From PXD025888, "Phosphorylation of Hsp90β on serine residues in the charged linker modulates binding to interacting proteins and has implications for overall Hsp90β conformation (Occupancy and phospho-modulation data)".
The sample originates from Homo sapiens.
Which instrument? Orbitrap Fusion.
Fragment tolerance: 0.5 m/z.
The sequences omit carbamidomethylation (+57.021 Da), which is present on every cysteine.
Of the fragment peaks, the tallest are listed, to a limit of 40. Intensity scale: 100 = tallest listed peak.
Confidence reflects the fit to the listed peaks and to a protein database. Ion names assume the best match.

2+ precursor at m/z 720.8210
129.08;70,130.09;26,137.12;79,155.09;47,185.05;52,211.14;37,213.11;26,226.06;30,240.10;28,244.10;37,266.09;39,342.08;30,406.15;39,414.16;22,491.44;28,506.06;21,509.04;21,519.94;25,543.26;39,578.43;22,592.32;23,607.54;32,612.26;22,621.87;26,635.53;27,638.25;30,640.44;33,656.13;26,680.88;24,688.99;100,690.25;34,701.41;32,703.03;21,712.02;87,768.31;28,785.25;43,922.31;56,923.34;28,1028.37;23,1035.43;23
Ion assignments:
y1 +K[+8.0142]	155.09
y3 +MQ	414.16
y4 +E	543.26
y6 +NQ	785.25
y7 +H	922.31
y8 +L	1035.43
b3 +M[+15.9949]EE	406.15
b5 +LH	656.13
y1-H2O	137.12
y6-NH3	768.31
b5-H2O or y10-H2O²⁺	638.25
precursor-H2O²⁺	712.02
y7 iso1	923.34
Candidate sequences:
1. M[+15.9949]EELHNQEMQK[+8.0142], probability 99%
Modifications: oxidation on M1 and a heavy SILAC label on K11 | Calculated monoisotopic mass: 1439.6264 Da | Precursor mass error: +0.7 ppm | Backbone bonds with an ion: 6 of 10 | Species: Homo sapiens | Residues the ladder does not order: M1-E3, N6-Q7, M9-Q10